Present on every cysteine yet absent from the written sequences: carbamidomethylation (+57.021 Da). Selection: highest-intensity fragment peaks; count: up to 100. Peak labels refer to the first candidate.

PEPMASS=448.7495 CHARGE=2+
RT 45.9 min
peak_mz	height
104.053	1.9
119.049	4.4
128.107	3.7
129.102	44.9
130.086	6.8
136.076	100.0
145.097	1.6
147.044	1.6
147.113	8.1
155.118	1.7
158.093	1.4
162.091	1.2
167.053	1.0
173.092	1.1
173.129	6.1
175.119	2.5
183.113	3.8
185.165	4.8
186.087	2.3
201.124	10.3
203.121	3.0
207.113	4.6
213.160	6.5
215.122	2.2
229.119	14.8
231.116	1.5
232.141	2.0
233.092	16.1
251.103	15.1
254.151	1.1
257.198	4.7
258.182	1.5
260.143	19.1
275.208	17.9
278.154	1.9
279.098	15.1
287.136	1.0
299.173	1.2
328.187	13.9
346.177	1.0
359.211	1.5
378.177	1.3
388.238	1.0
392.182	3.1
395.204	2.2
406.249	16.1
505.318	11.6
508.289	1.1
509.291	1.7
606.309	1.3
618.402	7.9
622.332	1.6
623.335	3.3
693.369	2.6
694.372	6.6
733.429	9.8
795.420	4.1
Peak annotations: 147.113: y1 +K | 275.208: y2 +K | 406.249: y3 +M | 505.318: y4 +V | 618.402: y5 +I | 733.429: y6 +D | 279.098: b2 +YD | 392.182: b3 +I | 129.102: y1-H2O | 130.086: y1-NH3 | 257.198: y2-H2O | 258.182: y2-NH3 | 388.238: y3-H2O | 251.103: a2 | 185.165: internal IV-CO | 203.121: internal VM-CO | 213.160: internal IV | 229.119: internal DI | 231.116: internal VM | 260.143: internal MK | 328.187: internal DIV | 359.211: internal VMK | 104.053: M immonium | 136.076: Y immonium
Sequences that fit: {"YDIVMKK": "99%"}
Elemental formula: C41H69N9O11S | Calculated mass: 895.4837 Da | Matched intensity: 77% | Backbone bonds with an ion: 6 of 6 | Source protein: Trigger factor (tig, Q8R5Z2) | Residues: 413-419 | Observed mass: 895.484 Da | Order not shown by the fragments: none
Another precursor seems to contribute: VTANLYGR, 2+, precursor 447.25. Ions: 175.119: y1 | 201.124: b2 | 232.141: y2 | 395.204: y3 | 508.289: y4 | 622.332: y5 | 693.369: y6

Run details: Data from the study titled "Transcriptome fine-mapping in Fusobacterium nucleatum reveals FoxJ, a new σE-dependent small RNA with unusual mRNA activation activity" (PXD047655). Sampled organism(s): Fusobacterium nucleatum subsp. nucleatum ATCC 23726. Conditions of this sample: strain: ATCC 23726; material: cells; genome: NZ_CP028109.1. The protease here was trypsin. Instrument and fragmentation method: Orbitrap Fusion, HCD.